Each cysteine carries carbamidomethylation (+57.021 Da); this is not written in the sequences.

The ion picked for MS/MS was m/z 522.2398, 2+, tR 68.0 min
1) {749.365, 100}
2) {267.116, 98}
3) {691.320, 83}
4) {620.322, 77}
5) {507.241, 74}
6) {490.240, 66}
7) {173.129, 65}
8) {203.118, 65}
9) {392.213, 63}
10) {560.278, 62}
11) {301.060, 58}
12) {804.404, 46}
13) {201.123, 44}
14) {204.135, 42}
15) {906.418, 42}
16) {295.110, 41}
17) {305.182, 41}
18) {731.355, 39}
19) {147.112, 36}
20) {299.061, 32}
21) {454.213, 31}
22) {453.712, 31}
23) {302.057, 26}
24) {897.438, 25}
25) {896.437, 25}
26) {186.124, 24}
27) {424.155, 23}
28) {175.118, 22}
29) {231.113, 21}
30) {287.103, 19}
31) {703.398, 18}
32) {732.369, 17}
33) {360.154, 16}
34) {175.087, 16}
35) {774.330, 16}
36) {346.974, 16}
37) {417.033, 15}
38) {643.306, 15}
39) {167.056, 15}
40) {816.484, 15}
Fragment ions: y1 +K = 147.112, y2 +G = 204.135, y3 +T = 305.182, y4 +S = 392.213, y5 +D = 507.241, y6 +L = 620.322, y7 +E = 749.365, y8 +F = 896.437, b2 +M[Oxidation]F = 295.110, b3 +E = 424.155, y2-H2O = 186.124, y7-H2O = 731.355, b2-CH4SO = 231.113, b3-CH4SO = 360.154, a2 = 267.116, precursor-CH4SO^2+ = 490.240, y8 isotope = 897.438
Candidate sequences:
1) M[Oxidation]FELDSTGK | 99%
Elemental formula: C44H70N10O17S | Calculated mass: 1042.4641 Da | Precursor error: +0.9 ppm | Explained intensity: 51% | Bond coverage: 8 of 8 | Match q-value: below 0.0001 | Observed mass: 1042.465 Da | Order taken from the database: none

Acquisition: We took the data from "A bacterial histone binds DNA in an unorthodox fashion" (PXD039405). Sample conditions: organism: Bdellovibrio bacteriovorus; material: cells; extract: whole cell extract; method: Q Exactive, HCD, 120 min gradient. The enzyme used for digestion was trypsin. The method of fragmentation was HCD.